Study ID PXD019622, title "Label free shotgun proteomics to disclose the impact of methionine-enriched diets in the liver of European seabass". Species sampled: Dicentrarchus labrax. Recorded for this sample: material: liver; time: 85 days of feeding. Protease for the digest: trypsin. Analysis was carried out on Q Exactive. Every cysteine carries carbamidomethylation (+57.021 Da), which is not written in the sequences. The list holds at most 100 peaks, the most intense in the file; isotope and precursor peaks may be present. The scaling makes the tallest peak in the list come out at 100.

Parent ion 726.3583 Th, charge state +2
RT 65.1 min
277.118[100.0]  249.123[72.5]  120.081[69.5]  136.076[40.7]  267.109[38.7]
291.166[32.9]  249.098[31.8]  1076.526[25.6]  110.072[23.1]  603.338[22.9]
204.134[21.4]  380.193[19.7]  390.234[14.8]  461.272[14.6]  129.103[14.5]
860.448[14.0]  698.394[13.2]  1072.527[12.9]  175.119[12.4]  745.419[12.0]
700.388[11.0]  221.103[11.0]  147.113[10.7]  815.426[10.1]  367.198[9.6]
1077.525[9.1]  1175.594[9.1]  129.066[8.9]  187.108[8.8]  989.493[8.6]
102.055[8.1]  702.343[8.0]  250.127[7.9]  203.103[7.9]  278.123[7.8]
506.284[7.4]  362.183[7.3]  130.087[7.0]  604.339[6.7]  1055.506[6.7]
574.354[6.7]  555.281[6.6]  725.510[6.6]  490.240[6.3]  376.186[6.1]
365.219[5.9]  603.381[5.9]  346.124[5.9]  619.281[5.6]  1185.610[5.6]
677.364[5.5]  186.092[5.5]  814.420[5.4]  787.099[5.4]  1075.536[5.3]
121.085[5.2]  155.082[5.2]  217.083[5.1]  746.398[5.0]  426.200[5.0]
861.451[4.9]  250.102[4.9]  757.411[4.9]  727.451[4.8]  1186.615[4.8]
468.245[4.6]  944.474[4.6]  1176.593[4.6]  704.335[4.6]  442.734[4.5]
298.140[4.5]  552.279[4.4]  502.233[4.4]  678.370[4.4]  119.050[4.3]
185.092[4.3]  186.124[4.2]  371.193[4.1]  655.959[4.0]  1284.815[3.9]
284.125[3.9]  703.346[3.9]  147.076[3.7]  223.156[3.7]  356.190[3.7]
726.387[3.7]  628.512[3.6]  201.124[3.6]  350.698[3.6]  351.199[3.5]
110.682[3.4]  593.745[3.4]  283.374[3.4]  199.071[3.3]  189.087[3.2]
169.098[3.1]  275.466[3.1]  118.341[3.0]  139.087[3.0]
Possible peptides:
1. EHIQEIFSTYGK [90%]
Calculated monoisotopic mass: 1450.7092 Da
Mass error: -5.0 ppm
Explained intensity: 39%
Cleavages seen: 10 of 11
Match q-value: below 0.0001
Assignments: immonium F (120.081), immonium Y (136.076), b(2) (267.109), b(2)-H2O (249.098), immonium H (110.072), y(2) (204.134), b(3) (380.193), y(1)-H2O (129.103), y(9) (1072.527), y(1) (147.113), y(7) (815.426), y(3) (367.198), y(2)-NH3 (187.108), a(1) (102.055), y(6) (702.343), b(3)-H2O (362.183), y(1)-NH3 (130.087), y(9)-NH3 (1055.506), y(5) (555.281), b(4)-H2O (490.240), b(5)-H2O (619.281), y(10) (1185.610), immonium F iso1 (121.085), b(2)-H2O iso1 (250.102), y(10) iso1 (1186.615), y(4) (468.245), y(8) (944.474), y(2)-H2O (186.124), internal IQE (371.193), y(6) iso1 (703.346)